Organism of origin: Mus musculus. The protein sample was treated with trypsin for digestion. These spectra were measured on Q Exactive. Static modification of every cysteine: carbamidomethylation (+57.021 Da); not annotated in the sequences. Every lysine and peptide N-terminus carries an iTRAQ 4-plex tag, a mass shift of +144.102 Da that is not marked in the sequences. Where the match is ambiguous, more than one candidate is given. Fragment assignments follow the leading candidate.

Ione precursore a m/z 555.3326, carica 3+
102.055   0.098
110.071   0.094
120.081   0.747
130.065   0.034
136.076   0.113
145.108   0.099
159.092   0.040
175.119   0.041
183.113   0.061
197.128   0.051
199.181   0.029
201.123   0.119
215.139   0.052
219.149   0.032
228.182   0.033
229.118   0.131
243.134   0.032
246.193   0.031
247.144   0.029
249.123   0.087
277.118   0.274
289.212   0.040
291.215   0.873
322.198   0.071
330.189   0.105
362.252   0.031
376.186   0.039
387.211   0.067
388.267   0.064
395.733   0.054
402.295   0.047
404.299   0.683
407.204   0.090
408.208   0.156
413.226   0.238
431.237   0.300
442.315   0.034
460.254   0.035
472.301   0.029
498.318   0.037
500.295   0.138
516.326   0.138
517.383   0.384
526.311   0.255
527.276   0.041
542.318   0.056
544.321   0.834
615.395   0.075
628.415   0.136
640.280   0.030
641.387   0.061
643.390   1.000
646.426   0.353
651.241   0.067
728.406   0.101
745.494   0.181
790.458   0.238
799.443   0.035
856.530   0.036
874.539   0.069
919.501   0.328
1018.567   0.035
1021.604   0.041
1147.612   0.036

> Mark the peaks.
E immonium (102.055); F immonium (120.081); intact tag (145.108); internal TL-H2O (197.128); internal EV-CO (201.123); internal TL (215.139); internal VF-CO (219.149); internal EV (229.118); internal EL (243.134); internal VF (247.144); internal FE-CO (249.123); internal FE (277.118); y1 (291.215); b3 (330.189); internal VFE (376.186); y2 (404.299); b4-H2O (413.226); b4 (431.237); a5 (516.326); y3 (517.383); b5-H2O (526.311); b5 (544.321); a6 (615.395); y4-H2O (628.415); b6 (643.390); y4 (646.426); y5 (745.494); b7 (790.458); y6-H2O (856.530); y6 (874.539); b8 (919.501); b9 (1018.567); y7 (1021.604); b10 (1147.612)

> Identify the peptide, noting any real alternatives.
GGATLVFEVELLK (0.99)

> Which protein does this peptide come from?
Peptidyl-prolyl cis-trans isomerase FKBP2 (Fkbp2, P45878), residues 121 to 133.

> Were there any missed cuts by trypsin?
None.

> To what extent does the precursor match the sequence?
m/z (calc) = 555.3339; error = -2.4 ppm.

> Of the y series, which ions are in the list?
y1, y2, y3, y4, y5, y6 and y7.